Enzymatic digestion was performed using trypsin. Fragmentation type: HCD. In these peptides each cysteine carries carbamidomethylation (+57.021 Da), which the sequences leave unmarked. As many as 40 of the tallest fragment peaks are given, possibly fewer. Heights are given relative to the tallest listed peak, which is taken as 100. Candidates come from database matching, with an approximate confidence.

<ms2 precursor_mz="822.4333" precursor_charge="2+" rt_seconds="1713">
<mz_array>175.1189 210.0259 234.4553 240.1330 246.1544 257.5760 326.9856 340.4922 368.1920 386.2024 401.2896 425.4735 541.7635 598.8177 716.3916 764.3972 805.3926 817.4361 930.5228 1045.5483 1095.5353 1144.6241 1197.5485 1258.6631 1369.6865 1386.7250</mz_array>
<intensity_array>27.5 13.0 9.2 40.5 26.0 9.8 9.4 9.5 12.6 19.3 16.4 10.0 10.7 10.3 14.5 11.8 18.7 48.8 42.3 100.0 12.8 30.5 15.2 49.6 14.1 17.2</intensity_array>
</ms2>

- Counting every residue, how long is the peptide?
  Number of residues: 14.

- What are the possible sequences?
  EKQNVDITEADIIR
Certainty: 99%

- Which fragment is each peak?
  1045.5483 (y9), 1258.6631 (y11), 817.4361 (y7), 930.5228 (y8), 240.1330 (b2-H2O), 1144.6241 (y10), 175.1189 (y1), 386.2024 (b3), 1386.7250 (y12), 401.2896 (y3), 716.3916 (y6), 1369.6865 (y12-NH3), 368.1920 (b3-H2O)

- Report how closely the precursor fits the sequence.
  Compared with the calculated m/z (822.4336), the error amounts to -0.3 ppm.

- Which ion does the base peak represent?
  m/z 1045.5483 is due to y9, that is, the last 9 residues (DITEADIIR), charge 1+.

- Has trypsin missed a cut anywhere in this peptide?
  1 in total, after K2.